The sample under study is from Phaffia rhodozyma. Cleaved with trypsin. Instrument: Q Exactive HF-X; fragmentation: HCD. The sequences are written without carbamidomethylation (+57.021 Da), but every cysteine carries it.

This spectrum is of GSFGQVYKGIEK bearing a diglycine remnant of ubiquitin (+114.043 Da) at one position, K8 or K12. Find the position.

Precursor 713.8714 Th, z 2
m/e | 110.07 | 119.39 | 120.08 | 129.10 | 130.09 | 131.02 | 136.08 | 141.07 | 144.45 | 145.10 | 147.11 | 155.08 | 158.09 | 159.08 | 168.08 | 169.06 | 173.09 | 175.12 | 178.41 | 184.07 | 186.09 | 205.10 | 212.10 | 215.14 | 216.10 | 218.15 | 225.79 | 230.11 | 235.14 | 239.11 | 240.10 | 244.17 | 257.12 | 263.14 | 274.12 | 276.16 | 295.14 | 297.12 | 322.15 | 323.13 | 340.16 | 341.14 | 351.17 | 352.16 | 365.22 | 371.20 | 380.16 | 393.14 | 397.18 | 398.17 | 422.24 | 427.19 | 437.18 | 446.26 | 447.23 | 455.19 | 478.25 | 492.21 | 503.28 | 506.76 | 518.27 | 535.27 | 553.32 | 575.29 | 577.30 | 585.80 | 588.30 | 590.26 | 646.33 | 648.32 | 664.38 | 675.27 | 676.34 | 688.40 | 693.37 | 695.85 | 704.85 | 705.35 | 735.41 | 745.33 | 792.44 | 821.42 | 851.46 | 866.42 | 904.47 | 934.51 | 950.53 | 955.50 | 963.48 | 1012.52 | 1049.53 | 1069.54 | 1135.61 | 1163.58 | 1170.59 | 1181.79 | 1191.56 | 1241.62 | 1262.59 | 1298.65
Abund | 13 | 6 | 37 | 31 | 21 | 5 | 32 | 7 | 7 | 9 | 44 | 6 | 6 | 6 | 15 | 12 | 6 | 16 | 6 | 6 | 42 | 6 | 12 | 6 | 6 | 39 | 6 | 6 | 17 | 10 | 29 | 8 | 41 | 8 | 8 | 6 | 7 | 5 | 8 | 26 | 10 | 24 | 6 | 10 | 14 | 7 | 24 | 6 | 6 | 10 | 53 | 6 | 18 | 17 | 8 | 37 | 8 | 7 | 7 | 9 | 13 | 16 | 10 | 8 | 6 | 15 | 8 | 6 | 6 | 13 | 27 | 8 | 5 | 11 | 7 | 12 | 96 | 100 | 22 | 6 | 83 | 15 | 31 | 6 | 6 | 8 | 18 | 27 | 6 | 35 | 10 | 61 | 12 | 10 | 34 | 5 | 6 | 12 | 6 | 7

The site is K8, and the peptide is written GSFGQVYK[GG]GIEK. For y1 at 147.11, y2 at 276.16 and y4 at 446.26, K8 gives a match and placement on K12 gives none.

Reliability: 99%
Marked peaks: 120.08 = imm. F, 129.10 = y1-H2O, 130.09 = y1-NH3, 136.08 = imm. Y, 147.11 = y1, 274.12 = b3-H2O, 276.16 = y2, 446.26 = y4, 688.40 = y5, 705.35 = parent-NH3(2+), 851.46 = y6, 950.53 = y7, 1135.61 = y9